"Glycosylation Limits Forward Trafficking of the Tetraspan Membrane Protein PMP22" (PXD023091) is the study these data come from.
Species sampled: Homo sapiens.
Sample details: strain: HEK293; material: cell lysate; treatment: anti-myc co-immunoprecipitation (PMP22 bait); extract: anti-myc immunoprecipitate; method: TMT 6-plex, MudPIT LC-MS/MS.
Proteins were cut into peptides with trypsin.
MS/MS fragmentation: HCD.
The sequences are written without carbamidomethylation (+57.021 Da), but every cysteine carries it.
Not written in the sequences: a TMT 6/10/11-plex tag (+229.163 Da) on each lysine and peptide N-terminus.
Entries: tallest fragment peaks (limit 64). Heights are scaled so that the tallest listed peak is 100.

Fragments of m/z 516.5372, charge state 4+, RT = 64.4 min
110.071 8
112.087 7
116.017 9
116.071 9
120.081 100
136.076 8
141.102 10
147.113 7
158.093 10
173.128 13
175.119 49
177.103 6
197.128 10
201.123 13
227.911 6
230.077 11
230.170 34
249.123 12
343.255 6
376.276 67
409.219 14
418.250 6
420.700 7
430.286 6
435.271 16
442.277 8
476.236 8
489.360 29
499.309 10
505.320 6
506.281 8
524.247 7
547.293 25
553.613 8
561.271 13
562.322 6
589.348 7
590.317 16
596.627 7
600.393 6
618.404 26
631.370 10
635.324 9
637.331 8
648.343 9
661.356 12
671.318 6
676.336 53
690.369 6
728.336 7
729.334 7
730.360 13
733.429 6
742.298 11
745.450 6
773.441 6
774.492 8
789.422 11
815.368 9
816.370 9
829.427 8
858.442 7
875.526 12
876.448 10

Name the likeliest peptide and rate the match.
TSEEISLNDAGVELK
Conf.: 0.99

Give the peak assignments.
| m/z | ion |
|---|---|
| 376.276 | y1 |
| 676.336 | b4 |
| 230.170 | whole tag |
| 489.360 | y2 |
| 618.404 | y3 |
| 547.293 | b3 |
| 789.422 | b5 |
| 876.448 | b6 |
| 648.343 | a4 |
| 774.492 | y5 |
| 858.442 | b6-H2O |
| 600.393 | y3-H2O |
| 418.250 | b2 |

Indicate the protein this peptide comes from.
Golgin subfamily B member 1 (GOLGB1, Q14789), residues 648 to 662.